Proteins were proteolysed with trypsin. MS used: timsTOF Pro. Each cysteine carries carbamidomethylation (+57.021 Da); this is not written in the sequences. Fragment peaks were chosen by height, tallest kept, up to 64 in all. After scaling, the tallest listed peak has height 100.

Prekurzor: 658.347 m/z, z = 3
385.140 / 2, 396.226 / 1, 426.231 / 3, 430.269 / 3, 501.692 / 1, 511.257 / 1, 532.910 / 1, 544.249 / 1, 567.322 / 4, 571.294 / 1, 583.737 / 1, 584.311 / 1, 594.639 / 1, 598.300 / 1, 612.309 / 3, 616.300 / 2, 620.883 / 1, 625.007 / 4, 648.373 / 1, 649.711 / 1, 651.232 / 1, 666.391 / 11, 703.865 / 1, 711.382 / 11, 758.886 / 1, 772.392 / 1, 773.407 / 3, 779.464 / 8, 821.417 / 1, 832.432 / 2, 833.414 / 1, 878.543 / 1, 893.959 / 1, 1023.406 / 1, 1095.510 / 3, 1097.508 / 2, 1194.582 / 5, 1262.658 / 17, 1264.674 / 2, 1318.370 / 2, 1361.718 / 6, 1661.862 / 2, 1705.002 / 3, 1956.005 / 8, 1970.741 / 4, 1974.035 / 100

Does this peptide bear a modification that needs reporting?
No, nothing to report.

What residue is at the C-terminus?
It is lysine (K).

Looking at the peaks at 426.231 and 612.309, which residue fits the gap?
The interval measures 186.078 and matches tryptophan (W), residue mass 186.079.

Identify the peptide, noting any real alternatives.
1. TPINWVPGDDVIVHPSVK	99%

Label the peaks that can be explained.
430.269 is y4; 567.322 is y5; 666.391 is y6; 779.464 is y7; 878.543 is y8; 1262.658 is y12; 1361.718 is y13; 1661.862 is y15; 426.231 is b4; 612.309 is b5; 711.382 is b6; 1095.510 is b10; 1194.582 is b11; 772.392 is b14^2; 648.373 is y6-H2O

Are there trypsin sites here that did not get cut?
There are none.